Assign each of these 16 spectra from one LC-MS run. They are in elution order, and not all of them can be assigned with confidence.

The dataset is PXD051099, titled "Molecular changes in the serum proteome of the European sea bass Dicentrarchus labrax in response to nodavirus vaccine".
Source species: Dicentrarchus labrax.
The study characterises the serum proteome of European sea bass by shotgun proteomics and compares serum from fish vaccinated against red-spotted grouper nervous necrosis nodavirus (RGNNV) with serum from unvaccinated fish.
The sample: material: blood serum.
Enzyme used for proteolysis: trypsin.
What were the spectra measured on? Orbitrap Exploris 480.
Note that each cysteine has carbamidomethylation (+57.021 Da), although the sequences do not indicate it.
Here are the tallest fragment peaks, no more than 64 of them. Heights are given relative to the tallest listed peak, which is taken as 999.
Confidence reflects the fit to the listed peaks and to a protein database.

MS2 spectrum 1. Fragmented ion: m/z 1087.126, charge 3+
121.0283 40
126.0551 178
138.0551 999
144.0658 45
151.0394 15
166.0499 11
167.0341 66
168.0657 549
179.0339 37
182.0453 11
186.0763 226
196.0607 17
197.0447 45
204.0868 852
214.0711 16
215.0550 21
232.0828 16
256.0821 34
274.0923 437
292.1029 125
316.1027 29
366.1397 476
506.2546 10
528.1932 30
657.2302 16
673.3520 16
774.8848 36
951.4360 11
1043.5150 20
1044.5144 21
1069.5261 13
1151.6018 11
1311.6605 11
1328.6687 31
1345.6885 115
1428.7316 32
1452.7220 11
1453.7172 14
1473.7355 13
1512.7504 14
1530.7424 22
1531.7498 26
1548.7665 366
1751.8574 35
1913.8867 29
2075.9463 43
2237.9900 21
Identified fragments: no ion series assigned
Top candidate: unknown

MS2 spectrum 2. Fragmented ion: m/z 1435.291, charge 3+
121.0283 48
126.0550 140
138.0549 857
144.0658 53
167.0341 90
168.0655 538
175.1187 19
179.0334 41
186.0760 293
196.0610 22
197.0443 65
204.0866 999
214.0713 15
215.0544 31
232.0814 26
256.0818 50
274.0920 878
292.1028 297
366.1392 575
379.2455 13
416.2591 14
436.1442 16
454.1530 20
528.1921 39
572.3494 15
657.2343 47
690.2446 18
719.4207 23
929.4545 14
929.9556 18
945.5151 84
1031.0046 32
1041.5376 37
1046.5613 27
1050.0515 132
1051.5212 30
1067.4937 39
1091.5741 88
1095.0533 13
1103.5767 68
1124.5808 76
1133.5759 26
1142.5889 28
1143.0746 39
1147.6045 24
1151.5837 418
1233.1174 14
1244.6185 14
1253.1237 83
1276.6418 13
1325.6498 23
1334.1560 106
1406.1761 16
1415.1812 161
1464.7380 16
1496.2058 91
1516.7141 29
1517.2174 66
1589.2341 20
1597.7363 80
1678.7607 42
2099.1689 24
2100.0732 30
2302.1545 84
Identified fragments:
175.12,y1
416.26,y3
572.35,y5
719.42,y6
945.52,y8
1046.56,y9
1147.60,y10
1276.64,y11
1464.74,y13
929.45,y17^2
379.25,b3
138.05,oxonium HexNAc fragment
144.07,oxonium HexNAc fragment
168.07,oxonium HexNAc-2H2O
186.08,oxonium HexNAc-H2O
204.09,oxonium HexNAc
274.09,oxonium NeuAc-H2O
292.10,oxonium NeuAc
366.14,oxonium HexHexNAc
528.19,oxonium Hex2HexNAc
657.23,oxonium HexHexNAcNeuAc
1050.05,Y0^2
1151.58,Y1^2
1253.12,Y2^2
1334.16,Y3^2
1415.18,Y4^2
1496.21,Y5^2
2302.15,Y1
929.96,y17^2 13C
Top candidate: IKHAAN[Glycan:HexNAc4Hex5NeuAc2]STETTPEFGVLQR (confidence 0.90)
Modifications: an N-glycan of composition HexNAc4Hex5NeuAc2 on N6
Backbone bonds with an ion: 11 of 18
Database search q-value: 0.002
Residues whose order the peaks leave open: I1-K2, A4-N6, S7-T8, P12-E13, G15-V16, L17-Q18

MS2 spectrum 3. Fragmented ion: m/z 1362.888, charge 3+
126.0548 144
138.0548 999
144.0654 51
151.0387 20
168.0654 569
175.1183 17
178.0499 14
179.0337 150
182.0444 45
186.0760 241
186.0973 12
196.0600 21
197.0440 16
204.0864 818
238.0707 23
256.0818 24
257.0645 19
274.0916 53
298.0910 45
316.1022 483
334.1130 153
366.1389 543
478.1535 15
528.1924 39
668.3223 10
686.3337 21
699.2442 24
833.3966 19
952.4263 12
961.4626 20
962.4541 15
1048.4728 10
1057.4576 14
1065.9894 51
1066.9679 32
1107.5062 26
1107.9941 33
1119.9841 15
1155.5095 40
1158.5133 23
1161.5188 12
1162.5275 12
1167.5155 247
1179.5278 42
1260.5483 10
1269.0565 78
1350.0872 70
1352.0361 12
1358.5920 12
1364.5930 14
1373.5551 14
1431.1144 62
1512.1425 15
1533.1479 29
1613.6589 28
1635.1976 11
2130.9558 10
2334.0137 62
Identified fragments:
175.12,y1
952.43,y8
686.33,b6
833.40,b7
961.46,b8
1179.53,b10
668.32,b6-18
1161.52,b10-18
138.05,oxonium HexNAc fragment
144.07,oxonium HexNAc fragment
168.07,oxonium HexNAc-2H2O
186.08,oxonium HexNAc-H2O
204.09,oxonium HexNAc
366.14,oxonium HexHexNAc
528.19,oxonium Hex2HexNAc
1065.99,Y0^2
1167.52,Y1^2
1269.06,Y2^2
1350.09,Y3^2
1431.11,Y4^2
1512.14,Y5^2
2130.96,Y0
2334.01,Y1
1162.53,b10-18 13C
Top candidate: AVEEKEFQSMPNCTSAFR, glycosylated (about 1956 Da of glycan, composition uncertain) (confidence 0.90)

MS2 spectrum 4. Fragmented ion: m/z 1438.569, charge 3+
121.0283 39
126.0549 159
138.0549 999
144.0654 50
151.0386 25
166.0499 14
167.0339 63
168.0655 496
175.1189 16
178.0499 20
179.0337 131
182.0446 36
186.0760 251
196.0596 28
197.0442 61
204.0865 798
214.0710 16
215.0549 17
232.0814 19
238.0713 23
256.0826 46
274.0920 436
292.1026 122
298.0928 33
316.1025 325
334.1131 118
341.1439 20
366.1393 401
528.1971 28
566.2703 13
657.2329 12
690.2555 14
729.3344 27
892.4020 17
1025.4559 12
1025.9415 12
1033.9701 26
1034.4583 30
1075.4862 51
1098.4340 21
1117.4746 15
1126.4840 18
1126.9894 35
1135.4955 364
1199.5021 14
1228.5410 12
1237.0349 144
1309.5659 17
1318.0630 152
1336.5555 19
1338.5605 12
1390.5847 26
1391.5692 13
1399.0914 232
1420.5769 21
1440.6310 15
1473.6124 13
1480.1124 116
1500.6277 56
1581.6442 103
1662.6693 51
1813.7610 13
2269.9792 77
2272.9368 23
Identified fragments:
175.12,y1
1338.56,y10
566.27,b4
729.33,b5
892.40,b6
1199.50,b8
1336.56,b9
138.05,oxonium HexNAc fragment
144.07,oxonium HexNAc fragment
168.07,oxonium HexNAc-2H2O
186.08,oxonium HexNAc-H2O
204.09,oxonium HexNAc
274.09,oxonium NeuAc-H2O
292.10,oxonium NeuAc
366.14,oxonium HexHexNAc
528.20,oxonium Hex2HexNAc
657.23,oxonium HexHexNAcNeuAc
1033.97,Y0^2
1135.50,Y1^2
1237.03,Y2^2
1318.06,Y3^2
1399.09,Y4^2
1480.11,Y5^2
2269.98,Y1
Top candidate: WLEHYYCFHGHN[Glycan:HexNAc5Hex4NeuAc2]FTR picked at isotope +1 (confidence 0.90)
Modifications: an N-glycan of composition HexNAc5Hex4NeuAc2 on N12
Backbone bonds with an ion: 6 of 14
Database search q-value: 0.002
Residues whose order the peaks leave open: W1-H4, C7-F8, G10-T14

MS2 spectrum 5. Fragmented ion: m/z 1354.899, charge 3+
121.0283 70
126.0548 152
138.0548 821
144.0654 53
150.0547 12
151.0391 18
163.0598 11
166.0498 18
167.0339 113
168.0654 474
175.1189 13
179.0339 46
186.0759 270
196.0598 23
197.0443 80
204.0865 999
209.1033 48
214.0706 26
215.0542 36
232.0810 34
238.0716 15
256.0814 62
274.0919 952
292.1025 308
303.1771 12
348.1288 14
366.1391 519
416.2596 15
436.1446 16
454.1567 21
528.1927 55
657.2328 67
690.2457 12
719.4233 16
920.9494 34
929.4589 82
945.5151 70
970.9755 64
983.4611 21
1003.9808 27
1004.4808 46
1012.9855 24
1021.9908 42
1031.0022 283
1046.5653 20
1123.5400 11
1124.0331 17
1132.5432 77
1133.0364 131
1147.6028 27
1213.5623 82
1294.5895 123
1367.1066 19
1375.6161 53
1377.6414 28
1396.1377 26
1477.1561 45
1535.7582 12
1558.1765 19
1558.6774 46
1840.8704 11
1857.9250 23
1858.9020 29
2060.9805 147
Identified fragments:
175.12,y1
303.18,y2
416.26,y3
719.42,y6
945.52,y8
1046.57,y9
1147.60,y10
209.10,b2
138.05,oxonium HexNAc fragment
144.07,oxonium HexNAc fragment
168.07,oxonium HexNAc-2H2O
186.08,oxonium HexNAc-H2O
204.09,oxonium HexNAc
274.09,oxonium NeuAc-H2O
292.10,oxonium NeuAc
366.14,oxonium HexHexNAc
528.19,oxonium Hex2HexNAc
657.23,oxonium HexHexNAcNeuAc
929.46,Y0^2
1031.00,Y1^2
1132.54,Y2^2
1213.56,Y3^2
1294.59,Y4^2
1375.62,Y5^2
1857.93,Y0
2060.98,Y1
1133.04,Y2^2 13C
Top candidate: HAAN[Glycan:HexNAc4Hex5NeuAc2]STETTPEFGVLQR (confidence 0.90)
Modifications: an N-glycan of composition HexNAc4Hex5NeuAc2 on N4
Backbone bonds with an ion: 8 of 16
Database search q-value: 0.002
Residues whose order the peaks leave open: H1-A2, A3-E7, P10-E11, F12-V14

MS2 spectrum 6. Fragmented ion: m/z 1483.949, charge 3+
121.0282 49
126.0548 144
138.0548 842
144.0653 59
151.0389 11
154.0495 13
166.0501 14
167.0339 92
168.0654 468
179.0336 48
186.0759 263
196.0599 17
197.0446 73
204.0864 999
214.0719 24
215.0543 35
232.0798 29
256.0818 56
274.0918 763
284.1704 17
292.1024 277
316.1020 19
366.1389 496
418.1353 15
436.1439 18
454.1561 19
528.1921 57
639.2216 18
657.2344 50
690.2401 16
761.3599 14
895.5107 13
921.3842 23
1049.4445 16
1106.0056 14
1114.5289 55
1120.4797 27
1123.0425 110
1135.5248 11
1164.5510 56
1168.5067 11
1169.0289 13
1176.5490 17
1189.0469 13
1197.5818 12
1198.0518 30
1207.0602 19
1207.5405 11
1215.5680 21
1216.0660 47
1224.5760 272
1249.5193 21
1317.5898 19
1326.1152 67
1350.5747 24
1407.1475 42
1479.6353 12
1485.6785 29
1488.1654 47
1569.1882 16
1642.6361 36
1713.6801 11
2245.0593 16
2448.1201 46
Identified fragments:
284.17,y2
761.36,y6
921.38,y7
1049.44,y8
1120.48,y9
1249.52,y10
1350.57,y11
138.05,oxonium HexNAc fragment
144.07,oxonium HexNAc fragment
168.07,oxonium HexNAc-2H2O
186.08,oxonium HexNAc-H2O
204.09,oxonium HexNAc
274.09,oxonium NeuAc-H2O
292.10,oxonium NeuAc
366.14,oxonium HexHexNAc
528.19,oxonium Hex2HexNAc
657.23,oxonium HexHexNAcNeuAc
1123.04,Y0^2
1224.58,Y1^2
1326.12,Y2^2
1407.15,Y3^2
1488.17,Y4^2
1569.19,Y5^2
2245.06,Y0
2448.12,Y1
Top candidate: ALLNQLN[Glycan:HexNAc4Hex5NeuAc2]QTEAQCSNFEHK (confidence 0.90)
Modifications: an N-glycan of composition HexNAc4Hex5NeuAc2 on N7
Backbone bonds with an ion: 7 of 18
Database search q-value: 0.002
Residues whose order the peaks leave open: A1-Q8, S14-E17, H18-K19

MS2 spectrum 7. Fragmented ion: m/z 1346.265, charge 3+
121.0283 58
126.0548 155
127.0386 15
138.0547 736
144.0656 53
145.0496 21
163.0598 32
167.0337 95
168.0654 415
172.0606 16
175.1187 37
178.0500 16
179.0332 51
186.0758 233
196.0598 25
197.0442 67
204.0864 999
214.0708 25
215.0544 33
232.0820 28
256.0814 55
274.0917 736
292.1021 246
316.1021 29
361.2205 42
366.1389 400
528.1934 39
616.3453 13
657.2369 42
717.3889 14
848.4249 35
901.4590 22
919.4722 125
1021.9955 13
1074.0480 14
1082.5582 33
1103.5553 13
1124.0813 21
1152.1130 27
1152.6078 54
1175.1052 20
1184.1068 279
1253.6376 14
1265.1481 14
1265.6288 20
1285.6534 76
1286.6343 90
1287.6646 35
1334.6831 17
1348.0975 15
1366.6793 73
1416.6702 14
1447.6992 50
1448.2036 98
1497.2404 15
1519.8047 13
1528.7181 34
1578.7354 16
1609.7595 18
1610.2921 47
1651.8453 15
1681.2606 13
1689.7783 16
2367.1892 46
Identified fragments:
175.12,y1
361.22,y3
616.35,b5
717.39,b6
848.42,b7
919.47,b8
1103.56,b10
1287.66,b12
901.46,b8-18
138.05,oxonium HexNAc fragment
144.07,oxonium HexNAc fragment
168.07,oxonium HexNAc-2H2O
186.08,oxonium HexNAc-H2O
204.09,oxonium HexNAc
274.09,oxonium NeuAc-H2O
292.10,oxonium NeuAc
366.14,oxonium HexHexNAc
528.19,oxonium Hex2HexNAc
657.24,oxonium HexHexNAcNeuAc
1082.56,Y0^2
1184.11,Y1^2
1285.65,Y2^2
1366.68,Y3^2
1447.70,Y4^2
1528.72,Y5^2
2367.19,Y1
1448.20,Y4^2 13C
Top candidate: KTLSWTMAPSALGVM[Oxidation]N[Glycan:HexNAc3Hex6NeuAc1]VSVR (confidence 0.90)
Modifications: oxidation on M15 and an N-glycan of composition HexNAc3Hex6NeuAc1 on N16
Backbone bonds with an ion: 8 of 19
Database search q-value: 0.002
Residues whose order the peaks leave open: K1-W5, P9-S10, A11-L12, G13-V17, S18-V19

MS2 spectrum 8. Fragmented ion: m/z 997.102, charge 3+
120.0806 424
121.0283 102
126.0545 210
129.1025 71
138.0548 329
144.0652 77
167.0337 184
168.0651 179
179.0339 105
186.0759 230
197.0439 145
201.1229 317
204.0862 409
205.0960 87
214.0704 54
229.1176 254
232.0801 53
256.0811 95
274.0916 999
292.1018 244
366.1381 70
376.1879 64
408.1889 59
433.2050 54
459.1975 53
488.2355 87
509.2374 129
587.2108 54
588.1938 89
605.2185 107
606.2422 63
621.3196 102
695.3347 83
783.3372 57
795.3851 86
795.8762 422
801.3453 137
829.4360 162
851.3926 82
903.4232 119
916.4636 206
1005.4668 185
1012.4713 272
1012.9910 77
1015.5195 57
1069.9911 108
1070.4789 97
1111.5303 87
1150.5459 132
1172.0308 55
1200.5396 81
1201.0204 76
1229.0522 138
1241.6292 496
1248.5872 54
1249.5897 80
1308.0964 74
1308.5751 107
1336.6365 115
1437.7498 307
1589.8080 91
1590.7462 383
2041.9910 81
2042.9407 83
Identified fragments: no ion series assigned
Top candidate: unassigned

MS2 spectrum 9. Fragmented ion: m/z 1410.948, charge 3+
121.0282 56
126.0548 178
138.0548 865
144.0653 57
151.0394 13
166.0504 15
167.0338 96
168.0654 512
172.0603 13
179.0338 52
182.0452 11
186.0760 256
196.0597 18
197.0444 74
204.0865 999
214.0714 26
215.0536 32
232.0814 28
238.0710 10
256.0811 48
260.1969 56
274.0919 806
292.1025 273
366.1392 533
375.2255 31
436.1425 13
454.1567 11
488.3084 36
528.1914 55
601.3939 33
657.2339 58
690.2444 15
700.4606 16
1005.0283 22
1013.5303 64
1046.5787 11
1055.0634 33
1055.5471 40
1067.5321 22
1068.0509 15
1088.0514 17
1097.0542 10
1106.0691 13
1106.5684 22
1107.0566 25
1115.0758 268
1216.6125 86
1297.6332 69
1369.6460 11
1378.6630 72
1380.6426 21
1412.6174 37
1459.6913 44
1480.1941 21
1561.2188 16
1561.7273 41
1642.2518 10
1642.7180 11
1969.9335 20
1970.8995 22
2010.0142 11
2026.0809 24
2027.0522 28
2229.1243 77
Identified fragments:
260.20,y2
375.23,y3
488.31,y4
601.39,y5
700.46,y6
138.05,oxonium HexNAc fragment
144.07,oxonium HexNAc fragment
168.07,oxonium HexNAc-2H2O
186.08,oxonium HexNAc-H2O
204.09,oxonium HexNAc
274.09,oxonium NeuAc-H2O
292.10,oxonium NeuAc
366.14,oxonium HexHexNAc
528.19,oxonium Hex2HexNAc
657.23,oxonium HexHexNAcNeuAc
1013.53,Y0^2
1115.08,Y1^2
1216.61,Y2^2
1297.63,Y3^2
1378.66,Y4^2
1459.69,Y5^2
2229.12,Y1
Top candidate: SLYSGKEN[Glycan:HexNAc4Hex5NeuAc2]TTNMVILDIK (confidence 0.90)
Modifications: an N-glycan of composition HexNAc4Hex5NeuAc2 on N8
Backbone bonds with an ion: 5 of 17
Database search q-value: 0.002
Residues whose order the peaks leave open: S1-M12, I17-K18

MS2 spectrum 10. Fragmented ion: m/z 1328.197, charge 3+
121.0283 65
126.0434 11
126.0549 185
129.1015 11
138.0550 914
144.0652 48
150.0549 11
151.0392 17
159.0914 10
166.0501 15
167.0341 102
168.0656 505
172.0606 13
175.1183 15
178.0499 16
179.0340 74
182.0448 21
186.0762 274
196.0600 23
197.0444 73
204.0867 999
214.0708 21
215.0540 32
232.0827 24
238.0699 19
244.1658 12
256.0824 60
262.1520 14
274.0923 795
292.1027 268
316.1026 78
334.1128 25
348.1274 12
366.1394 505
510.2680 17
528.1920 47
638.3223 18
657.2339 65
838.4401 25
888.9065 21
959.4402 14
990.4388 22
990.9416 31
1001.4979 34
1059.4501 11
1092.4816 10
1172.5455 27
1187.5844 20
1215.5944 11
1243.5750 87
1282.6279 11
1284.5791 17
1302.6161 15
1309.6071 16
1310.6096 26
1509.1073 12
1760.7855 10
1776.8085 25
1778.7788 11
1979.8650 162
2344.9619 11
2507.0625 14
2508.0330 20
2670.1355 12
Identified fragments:
175.12,y1
262.15,y2
510.27,y4
638.32,y5
838.44,y7
1001.50,y8
1187.58,y10
1302.62,y11
138.06,oxonium HexNAc fragment
144.07,oxonium HexNAc fragment
168.07,oxonium HexNAc-2H2O
186.08,oxonium HexNAc-H2O
204.09,oxonium HexNAc
274.09,oxonium NeuAc-H2O
292.10,oxonium NeuAc
366.14,oxonium HexHexNAc
528.19,oxonium Hex2HexNAc
657.23,oxonium HexHexNAcNeuAc
888.91,Y0^2
990.44,Y1^2
1776.81,Y0
1979.87,Y1
2507.06,Y4
990.94,Y1^2 13C
Top candidate: SEN[Glycan:HexNAc4Hex5NeuAc2]GSDSVYSLQFTSR picked at isotope +1 (confidence 0.90)
Modifications: an N-glycan of composition HexNAc4Hex5NeuAc2 on N3
Backbone bonds with an ion: 8 of 15
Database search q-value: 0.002
Residues whose order the peaks leave open: S1-S5, S7-V8, S10-L11, F13-T14

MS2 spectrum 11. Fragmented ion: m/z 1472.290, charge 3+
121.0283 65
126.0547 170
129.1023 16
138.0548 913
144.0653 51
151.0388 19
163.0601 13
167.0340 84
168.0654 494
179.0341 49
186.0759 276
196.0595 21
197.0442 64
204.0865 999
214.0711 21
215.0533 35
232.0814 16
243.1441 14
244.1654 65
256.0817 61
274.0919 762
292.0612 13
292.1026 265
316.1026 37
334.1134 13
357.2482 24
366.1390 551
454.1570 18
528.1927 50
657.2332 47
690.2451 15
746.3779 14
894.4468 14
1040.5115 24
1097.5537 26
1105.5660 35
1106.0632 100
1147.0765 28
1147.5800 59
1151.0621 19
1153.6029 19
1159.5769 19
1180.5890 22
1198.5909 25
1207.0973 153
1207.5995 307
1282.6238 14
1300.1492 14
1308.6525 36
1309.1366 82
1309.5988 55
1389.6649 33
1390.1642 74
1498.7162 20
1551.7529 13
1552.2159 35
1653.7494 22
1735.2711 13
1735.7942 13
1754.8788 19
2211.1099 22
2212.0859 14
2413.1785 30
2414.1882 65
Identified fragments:
244.17,y2
357.25,y3
746.38,y6
1040.51,y8
1153.60,y9
1282.62,y10
129.10,y1-18
138.05,oxonium HexNAc fragment
144.07,oxonium HexNAc fragment
168.07,oxonium HexNAc-2H2O
186.08,oxonium HexNAc-H2O
204.09,oxonium HexNAc
274.09,oxonium NeuAc-H2O
292.10,oxonium NeuAc
366.14,oxonium HexHexNAc
528.19,oxonium Hex2HexNAc
657.23,oxonium HexHexNAcNeuAc
1105.57,Y0^2
1207.10,Y1^2
1308.65,Y2^2
1389.66,Y3^2
2413.18,Y1
243.14,NK internal
1207.60,Y1^2 13C
1390.16,Y3^2 13C
2414.19,Y1 13C
Top candidate: ALNKANTSQEIFFEMELPK plus an N-glycan near 2205 Da; its composition is open (confidence 0.90)

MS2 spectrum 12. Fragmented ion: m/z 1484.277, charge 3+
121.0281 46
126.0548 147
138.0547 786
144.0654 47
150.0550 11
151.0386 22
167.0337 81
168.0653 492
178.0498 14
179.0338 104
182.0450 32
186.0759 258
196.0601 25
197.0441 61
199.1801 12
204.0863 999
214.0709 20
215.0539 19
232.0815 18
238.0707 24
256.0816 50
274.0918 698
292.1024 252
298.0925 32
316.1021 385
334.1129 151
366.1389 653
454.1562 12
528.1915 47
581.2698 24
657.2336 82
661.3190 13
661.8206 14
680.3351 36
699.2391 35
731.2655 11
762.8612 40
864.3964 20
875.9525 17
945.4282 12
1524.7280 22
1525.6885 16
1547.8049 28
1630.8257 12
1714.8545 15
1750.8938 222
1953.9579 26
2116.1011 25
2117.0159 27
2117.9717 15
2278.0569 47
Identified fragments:
581.27,y4
680.34,y5
661.32,y11^2
199.18,a2
138.05,oxonium HexNAc fragment
144.07,oxonium HexNAc fragment
168.07,oxonium HexNAc-2H2O
186.08,oxonium HexNAc-H2O
204.09,oxonium HexNAc
274.09,oxonium NeuAc-H2O
292.10,oxonium NeuAc
366.14,oxonium HexHexNAc
528.19,oxonium Hex2HexNAc
657.23,oxonium HexHexNAcNeuAc
875.95,Y1^2
1547.80,Y0
1750.89,Y1
1953.96,Y2
2278.06,Y4
661.82,y11^2 13C
Top candidate: LLPDN[Glycan:HexNAc6Hex5NeuAc3]TTIVYNER picked at isotope +1 (confidence 0.90)
Modifications: an N-glycan of composition HexNAc6Hex5NeuAc3 on N5
Backbone bonds with an ion: 3 of 12
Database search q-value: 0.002
Residues whose order the peaks leave open: P3-I8, Y10-R13

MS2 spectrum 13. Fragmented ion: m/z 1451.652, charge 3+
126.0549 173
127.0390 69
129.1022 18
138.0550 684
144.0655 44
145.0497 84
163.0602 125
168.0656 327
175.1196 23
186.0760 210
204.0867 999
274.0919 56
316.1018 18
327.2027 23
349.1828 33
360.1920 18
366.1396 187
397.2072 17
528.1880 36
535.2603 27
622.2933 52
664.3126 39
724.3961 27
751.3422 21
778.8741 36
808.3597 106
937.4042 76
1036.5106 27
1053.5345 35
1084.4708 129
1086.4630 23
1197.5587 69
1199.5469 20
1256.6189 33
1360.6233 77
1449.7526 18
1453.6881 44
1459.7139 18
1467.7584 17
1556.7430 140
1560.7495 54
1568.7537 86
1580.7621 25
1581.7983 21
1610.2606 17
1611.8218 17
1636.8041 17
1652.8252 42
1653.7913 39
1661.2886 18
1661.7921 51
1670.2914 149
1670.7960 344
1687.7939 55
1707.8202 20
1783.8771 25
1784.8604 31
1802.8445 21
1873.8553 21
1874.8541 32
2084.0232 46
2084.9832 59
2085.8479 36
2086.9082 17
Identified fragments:
175.12,y1
349.18,y3
535.26,y4
622.29,y5
751.34,y6
808.36,y7
937.40,y8
1084.47,y9
1197.56,y10
1360.62,y11
1459.71,y12
1556.74,y13
778.87,y13^2
1687.79,y14
1873.86,y16
724.40,b6
1053.53,b9
1449.75,b13
1580.76,b14
1036.51,b9-17
138.06,oxonium HexNAc fragment
144.07,oxonium HexNAc fragment
168.07,oxonium HexNAc-2H2O
186.08,oxonium HexNAc-H2O
204.09,oxonium HexNAc
366.14,oxonium HexHexNAc
528.19,oxonium Hex2HexNAc
1568.75,Y0^2
1670.29,Y1^2
360.19,PVY internal
397.21,PIAD internal
1670.80,Y1^2 13C
1874.85,y16 13C
Top candidate: VKAVYYNNTPIADMPVYLFEGESWSSR plus an N-glycan near 1216 Da; its composition is open (confidence 0.90)

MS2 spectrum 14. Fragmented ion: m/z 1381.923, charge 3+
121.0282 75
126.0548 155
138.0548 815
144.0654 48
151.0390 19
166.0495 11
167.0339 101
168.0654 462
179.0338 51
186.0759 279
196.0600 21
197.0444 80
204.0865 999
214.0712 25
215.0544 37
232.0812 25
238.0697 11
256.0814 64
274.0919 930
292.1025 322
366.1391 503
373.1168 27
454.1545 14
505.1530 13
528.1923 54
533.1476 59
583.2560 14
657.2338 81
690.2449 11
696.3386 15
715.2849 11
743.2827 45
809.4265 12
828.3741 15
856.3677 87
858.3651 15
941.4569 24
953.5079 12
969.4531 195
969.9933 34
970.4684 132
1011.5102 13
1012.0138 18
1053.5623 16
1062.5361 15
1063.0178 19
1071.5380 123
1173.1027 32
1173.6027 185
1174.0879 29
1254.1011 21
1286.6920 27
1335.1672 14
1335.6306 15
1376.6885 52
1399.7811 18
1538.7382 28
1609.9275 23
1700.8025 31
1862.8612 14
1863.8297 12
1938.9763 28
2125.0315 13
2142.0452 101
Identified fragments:
373.12,b3
533.15,b4
743.28,b6
856.37,b7
969.45,b8
953.51,y9-17
505.15,a4
715.28,a6
828.37,a7
941.46,a8
138.05,oxonium HexNAc fragment
144.07,oxonium HexNAc fragment
168.07,oxonium HexNAc-2H2O
186.08,oxonium HexNAc-H2O
204.09,oxonium HexNAc
274.09,oxonium NeuAc-H2O
292.10,oxonium NeuAc
366.14,oxonium HexHexNAc
528.19,oxonium Hex2HexNAc
657.23,oxonium HexHexNAcNeuAc
969.99,Y0^2
1071.54,Y1^2
1254.10,Y3^2
1938.98,Y0
2142.05,Y1
583.26,PDCPI internal
696.34,PDCPIL internal
Top candidate: CPDCPILIPLN[Glycan:HexNAc4Hex5NeuAc2]NTNGLK (confidence 0.90)
Modifications: an N-glycan of composition HexNAc4Hex5NeuAc2 on N11
Backbone bonds with an ion: 5 of 16
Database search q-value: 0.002
Residues whose order the peaks leave open: C1-D3, P5-I6, P9-K17

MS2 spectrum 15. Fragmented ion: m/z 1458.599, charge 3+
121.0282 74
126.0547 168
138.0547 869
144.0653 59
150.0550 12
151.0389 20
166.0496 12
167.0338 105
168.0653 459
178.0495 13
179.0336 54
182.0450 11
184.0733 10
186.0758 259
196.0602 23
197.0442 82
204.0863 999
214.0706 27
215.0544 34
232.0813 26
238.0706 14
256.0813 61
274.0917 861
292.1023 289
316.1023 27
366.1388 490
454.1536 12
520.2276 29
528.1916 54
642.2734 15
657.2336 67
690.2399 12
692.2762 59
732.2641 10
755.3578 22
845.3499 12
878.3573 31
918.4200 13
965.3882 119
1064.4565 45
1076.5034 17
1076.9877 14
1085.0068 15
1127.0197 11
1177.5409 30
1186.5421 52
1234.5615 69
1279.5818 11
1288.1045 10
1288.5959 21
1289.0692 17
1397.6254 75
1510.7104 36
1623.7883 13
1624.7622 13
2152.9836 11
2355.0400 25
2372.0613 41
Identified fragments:
520.23,y4
692.28,y6
878.36,y7
965.39,y8
1064.46,y9
1177.54,y10
1234.56,y11
1397.63,y12
1510.71,y13
1623.79,y14
642.27,b6-17
755.36,b7-17
918.42,b8-17
138.05,oxonium HexNAc fragment
144.07,oxonium HexNAc fragment
168.07,oxonium HexNAc-2H2O
186.08,oxonium HexNAc-H2O
204.09,oxonium HexNAc
274.09,oxonium NeuAc-H2O
292.10,oxonium NeuAc
366.14,oxonium HexHexNAc
528.19,oxonium Hex2HexNAc
657.23,oxonium HexHexNAcNeuAc
1085.01,Y0^2
1186.54,Y1^2
2372.06,Y1
Top candidate: QN[Glycan:HexNAc4Hex5NeuAc2]STDIIYGLVSWGDQCGR (confidence 0.90)
Modifications: an N-glycan of composition HexNAc4Hex5NeuAc2 on N2
Backbone bonds with an ion: 10 of 18
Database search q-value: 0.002
Residues whose order the peaks leave open: Q1-D5, G14-D15, Q16-R19

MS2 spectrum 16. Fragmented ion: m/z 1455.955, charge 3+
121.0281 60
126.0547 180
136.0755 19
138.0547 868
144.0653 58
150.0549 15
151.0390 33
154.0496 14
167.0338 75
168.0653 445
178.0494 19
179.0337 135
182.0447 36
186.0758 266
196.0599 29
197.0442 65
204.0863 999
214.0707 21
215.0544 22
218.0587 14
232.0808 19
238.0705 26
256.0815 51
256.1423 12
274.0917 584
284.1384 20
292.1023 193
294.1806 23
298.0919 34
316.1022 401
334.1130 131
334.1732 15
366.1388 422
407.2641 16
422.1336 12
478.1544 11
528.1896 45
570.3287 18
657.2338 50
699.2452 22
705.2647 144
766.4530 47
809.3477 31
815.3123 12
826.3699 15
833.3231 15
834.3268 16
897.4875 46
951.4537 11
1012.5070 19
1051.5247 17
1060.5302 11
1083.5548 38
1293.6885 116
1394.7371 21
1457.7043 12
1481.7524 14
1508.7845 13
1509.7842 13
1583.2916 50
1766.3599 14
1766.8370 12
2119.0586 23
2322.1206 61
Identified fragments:
294.18,y2
407.26,y3
570.33,y4
766.45,y6
897.49,y7
1012.51,y8
1083.55,y9
1293.69,y11
1394.74,y12
1508.78,y13
334.17,b3
826.37,b7
809.35,b7-17
138.05,oxonium HexNAc fragment
144.07,oxonium HexNAc fragment
168.07,oxonium HexNAc-2H2O
186.08,oxonium HexNAc-H2O
204.09,oxonium HexNAc
274.09,oxonium NeuAc-H2O
292.10,oxonium NeuAc
366.14,oxonium HexHexNAc
528.19,oxonium Hex2HexNAc
657.23,oxonium HexHexNAcNeuAc
2119.06,Y0
2322.12,Y1
136.08,immonium Y
1509.78,y13 13C
Top candidate: AVYYN[Glycan:HexNAc5Hex4NeuAc2]NTPIADMPVYLFK picked at isotope +1 (confidence 0.90)
Modifications: an N-glycan of composition HexNAc5Hex4NeuAc2 on N5
Backbone bonds with an ion: 11 of 17
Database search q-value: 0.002
Residues whose order the peaks leave open: A1-Y3, Y4-N5, P8-I9, P13-V14, F17-K18